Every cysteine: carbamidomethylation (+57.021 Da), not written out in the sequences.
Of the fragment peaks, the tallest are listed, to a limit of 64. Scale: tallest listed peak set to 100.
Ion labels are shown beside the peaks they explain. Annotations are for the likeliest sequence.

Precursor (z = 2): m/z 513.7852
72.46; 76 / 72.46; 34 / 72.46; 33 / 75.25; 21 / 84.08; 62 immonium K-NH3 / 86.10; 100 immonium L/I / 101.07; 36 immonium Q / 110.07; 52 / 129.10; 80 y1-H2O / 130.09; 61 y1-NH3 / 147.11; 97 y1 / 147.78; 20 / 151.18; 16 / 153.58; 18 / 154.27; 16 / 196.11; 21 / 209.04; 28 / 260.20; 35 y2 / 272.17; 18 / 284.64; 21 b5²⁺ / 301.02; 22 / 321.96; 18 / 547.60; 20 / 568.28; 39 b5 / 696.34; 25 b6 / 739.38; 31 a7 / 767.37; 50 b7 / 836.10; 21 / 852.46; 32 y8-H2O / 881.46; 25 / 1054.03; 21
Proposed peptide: RNAPEQALK
Probability correct: 98%
Not ruled out: -
Modified residues: none; Elemental formula: C43H75N15O14; Mass error: -5.8 ppm; Cleavages seen: 4 of 8; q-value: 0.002; Source protein: Uncharacterized protein (NITMOv2_1184, A0A0K2G9I3); Species: Nitrospira moscoviensis

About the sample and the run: Sample origin: Nitrospira moscoviensis. The sample: run type: fraction series; strain: M-1; genome: NZ_CP011801.1; material: cells; medium: NOB mineral salts medium with nitrite; setting: membrane bioreactor, steady state; extract: soluble protein fraction, high pH reversed-phase fractionated; fraction: high pH fraction 8. The enzyme used for digestion was trypsin. MS instrument: Q Exactive.